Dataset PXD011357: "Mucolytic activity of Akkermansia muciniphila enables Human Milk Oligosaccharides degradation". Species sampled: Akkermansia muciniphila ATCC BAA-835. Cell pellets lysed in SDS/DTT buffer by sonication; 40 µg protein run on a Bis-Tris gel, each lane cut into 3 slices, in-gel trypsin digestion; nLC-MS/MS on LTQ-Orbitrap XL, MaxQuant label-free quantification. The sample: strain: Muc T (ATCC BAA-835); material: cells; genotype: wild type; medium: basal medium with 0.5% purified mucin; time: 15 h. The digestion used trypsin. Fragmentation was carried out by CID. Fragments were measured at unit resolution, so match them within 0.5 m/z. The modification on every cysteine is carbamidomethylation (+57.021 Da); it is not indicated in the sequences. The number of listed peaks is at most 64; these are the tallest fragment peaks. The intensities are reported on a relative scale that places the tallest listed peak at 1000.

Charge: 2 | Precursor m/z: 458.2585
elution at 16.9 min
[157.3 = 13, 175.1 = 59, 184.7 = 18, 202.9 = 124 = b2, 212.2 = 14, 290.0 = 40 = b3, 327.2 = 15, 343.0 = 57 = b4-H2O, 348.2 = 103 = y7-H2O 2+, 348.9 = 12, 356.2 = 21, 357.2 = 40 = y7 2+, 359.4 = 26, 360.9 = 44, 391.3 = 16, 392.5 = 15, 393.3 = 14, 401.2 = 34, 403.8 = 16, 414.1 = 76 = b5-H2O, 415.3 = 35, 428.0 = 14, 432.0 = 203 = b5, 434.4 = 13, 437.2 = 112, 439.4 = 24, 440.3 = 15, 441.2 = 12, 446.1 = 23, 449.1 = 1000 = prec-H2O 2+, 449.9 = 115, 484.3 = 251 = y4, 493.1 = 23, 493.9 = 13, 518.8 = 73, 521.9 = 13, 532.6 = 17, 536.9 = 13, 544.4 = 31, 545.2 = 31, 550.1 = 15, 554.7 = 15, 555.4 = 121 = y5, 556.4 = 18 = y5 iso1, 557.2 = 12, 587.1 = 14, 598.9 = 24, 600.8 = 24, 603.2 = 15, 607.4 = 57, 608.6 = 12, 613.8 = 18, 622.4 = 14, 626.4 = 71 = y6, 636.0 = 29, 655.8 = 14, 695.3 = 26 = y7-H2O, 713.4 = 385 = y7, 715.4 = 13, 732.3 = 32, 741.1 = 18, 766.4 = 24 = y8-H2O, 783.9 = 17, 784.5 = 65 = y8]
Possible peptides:
- MASAAPVIR [confident]
Elemental formula: C39H70N12O11S
Calculated monoisotopic mass: 914.5008 Da
Mass error: +1.8 ppm
Intensity explained: 68%
Cleavages seen: 5 of 8
From protein: Hyalurononglucosaminidase (Amuc_0052, B2ULA9)
Taxon: Akkermansia muciniphila
Neutral mass: 914.502 Da
Order taken from the database: P6-R9